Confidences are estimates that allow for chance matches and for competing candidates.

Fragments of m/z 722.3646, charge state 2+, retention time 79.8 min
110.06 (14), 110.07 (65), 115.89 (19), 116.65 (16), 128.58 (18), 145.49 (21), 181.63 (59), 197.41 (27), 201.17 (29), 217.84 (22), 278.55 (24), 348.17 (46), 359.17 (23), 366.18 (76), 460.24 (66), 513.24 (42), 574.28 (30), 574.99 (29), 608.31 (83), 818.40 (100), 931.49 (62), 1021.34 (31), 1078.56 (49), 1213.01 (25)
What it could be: {"EVHFLPFNPTDK": 0.99}
PTMs: none
Calculated mass: 1442.7194 Da
Error: -3.3 ppm
Bonds covered: 6 of 11
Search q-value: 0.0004
Neutral mass: 1442.715 Da
What each peak is:
110.06 14 unassigned
110.07 65 imm H
115.89 19 unassigned
116.65 16 unassigned
128.58 18 unassigned
145.49 21 unassigned
181.63 59 unassigned
197.41 27 unassigned
201.17 29 unassigned
217.84 22 unassigned
278.55 24 unassigned
348.17 46 b3-H2O
359.17 23 internal PFN
366.18 76 b3
460.24 66 y4
513.24 42 b4
574.28 30 y5
574.99 29 unassigned
608.31 83 y10 2+
818.40 100 y7
931.49 62 y8
1021.34 31 unassigned
1078.56 49 y9
1213.01 25 unassigned

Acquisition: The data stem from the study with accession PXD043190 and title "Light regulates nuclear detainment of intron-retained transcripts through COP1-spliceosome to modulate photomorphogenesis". Taxon: Arabidopsis thaliana. Sample conditions: genotype: DCS2 overexpression (YFP tag); treatment: immunoprecipitation bait DCS2 (YFP tag). The sample was digested using trypsin. Acquisition: HCD on Orbitrap Fusion.